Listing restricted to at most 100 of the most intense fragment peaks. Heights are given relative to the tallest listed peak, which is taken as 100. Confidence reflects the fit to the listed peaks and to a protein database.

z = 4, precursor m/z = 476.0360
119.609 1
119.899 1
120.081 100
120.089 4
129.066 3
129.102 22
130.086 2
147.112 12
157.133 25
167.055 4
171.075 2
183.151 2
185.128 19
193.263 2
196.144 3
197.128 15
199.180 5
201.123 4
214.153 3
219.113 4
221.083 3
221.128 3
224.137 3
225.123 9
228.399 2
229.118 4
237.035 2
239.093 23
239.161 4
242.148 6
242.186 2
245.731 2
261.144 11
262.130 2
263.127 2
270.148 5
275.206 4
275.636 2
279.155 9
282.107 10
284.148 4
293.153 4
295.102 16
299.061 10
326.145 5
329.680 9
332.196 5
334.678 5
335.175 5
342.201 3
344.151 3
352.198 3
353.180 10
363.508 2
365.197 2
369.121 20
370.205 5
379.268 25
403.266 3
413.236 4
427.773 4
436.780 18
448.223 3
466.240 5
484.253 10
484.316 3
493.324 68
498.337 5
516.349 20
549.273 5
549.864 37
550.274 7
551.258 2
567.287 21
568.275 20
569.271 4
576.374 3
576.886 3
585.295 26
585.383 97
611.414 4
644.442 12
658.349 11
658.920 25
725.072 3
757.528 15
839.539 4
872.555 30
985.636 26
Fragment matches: y(1) +K at 147.112; y(2) +K at 275.206; y(3) +Q at 403.266; y(4) +L at 516.349; y(5) +K at 644.442; y(6) +L at 757.528; y(6)^2 at 379.268; y(7) +D at 872.555; y(7)^2 at 436.780; y(8) +L at 985.636; y(8)^2 at 493.324; y(9)^2 +I at 549.864; y(10)^2 +A at 585.383; y(11)^2 +F at 658.920; b(2) +QI at 242.148; b(3) +Q at 370.205; b(4) +N at 484.253; b(5) +T at 585.295; y(1)-H2O at 129.102; y(1)-NH3 at 130.086; y(4)-H2O at 498.337; y(7)-H2O^2 at 427.773; y(8)-H2O^2 at 484.316; y(10)-H2O^2 at 576.374; b(2)-H2O at 224.137; b(2)-NH3 at 225.123; b(3)-H2O at 352.198; b(3)-NH3 at 353.180; b(4)-H2O at 466.240; b(5)-H2O at 567.287; b(5)-NH3 at 568.275; a(2) at 214.153; internal-AI-CO at 157.133; internal-AI at 185.128; internal-LD-CO at 201.123; internal-FA at 219.113; internal-LD at 229.118; internal-LK at 242.186; internal-FAI at 332.196; internal-ILD at 342.201; internal-AILD at 413.236; imm F at 120.081
Assignment: QIQNTFAILDLKLQKK
Posterior probability: 99%
Modifications: none
Calculated mass: 1900.1146 Da
Explained intensity: 74%
Protein: Uncharacterized protein C8orf74 (C8orf74, Q6P047)
Protein positions: 240-255
Protein's organism: Homo sapiens
Measured neutral mass: 1900.115 Da
Order not shown by the fragments: Q1-I2

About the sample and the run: Sample from Homo sapiens. Proteins were subjected to digestion with trypsin. The fragmentation method was HCD.